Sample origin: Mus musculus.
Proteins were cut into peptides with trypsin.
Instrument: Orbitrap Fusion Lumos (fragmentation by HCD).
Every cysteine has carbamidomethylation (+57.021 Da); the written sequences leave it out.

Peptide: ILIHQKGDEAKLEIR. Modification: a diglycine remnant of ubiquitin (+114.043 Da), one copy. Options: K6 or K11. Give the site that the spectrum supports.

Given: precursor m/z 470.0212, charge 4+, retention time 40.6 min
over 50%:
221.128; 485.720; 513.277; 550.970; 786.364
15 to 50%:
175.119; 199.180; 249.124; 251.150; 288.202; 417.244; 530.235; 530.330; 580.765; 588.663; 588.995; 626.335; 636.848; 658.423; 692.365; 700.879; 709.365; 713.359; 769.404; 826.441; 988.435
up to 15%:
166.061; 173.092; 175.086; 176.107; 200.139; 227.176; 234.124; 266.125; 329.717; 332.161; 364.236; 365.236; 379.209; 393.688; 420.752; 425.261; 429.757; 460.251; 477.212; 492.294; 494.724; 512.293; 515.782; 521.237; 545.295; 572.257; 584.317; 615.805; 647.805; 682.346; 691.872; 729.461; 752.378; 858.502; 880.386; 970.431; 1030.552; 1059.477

Agreement with y6²⁺ at 365.236, y5 at 658.423 and y6 at 729.461 is found for K6 but not for K11. The modification sits at K6, so the peptide is ILIHQK[GG]GDEAKLEIR.

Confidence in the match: secure
Interpreted peaks: y1 = 175.119, a2 = 199.180, AK internal = 200.139, b2 = 227.176, IH internal = 251.150, HQ internal = 266.125, y2 = 288.202, y5²⁺ = 329.717, LIH internal = 364.236, y6²⁺ = 365.236, IHQ internal = 379.209, y3 = 417.244, y7-H2O²⁺ = 420.752, y7²⁺ = 429.757, LIHQ internal = 492.294, y12³⁺ = 513.277, y9²⁺ = 515.782, y4 = 530.330, y13³⁺ = 550.970, y14³⁺ = 588.663, y14³⁺ M+1 = 588.995, y10²⁺ = 636.848, y5 = 658.423, y11-H2O²⁺ = 691.872, y11-NH3²⁺ = 692.365, y11²⁺ = 700.879, y6 = 729.461, y12²⁺ = 769.404, y7 = 858.502, y9 = 1030.552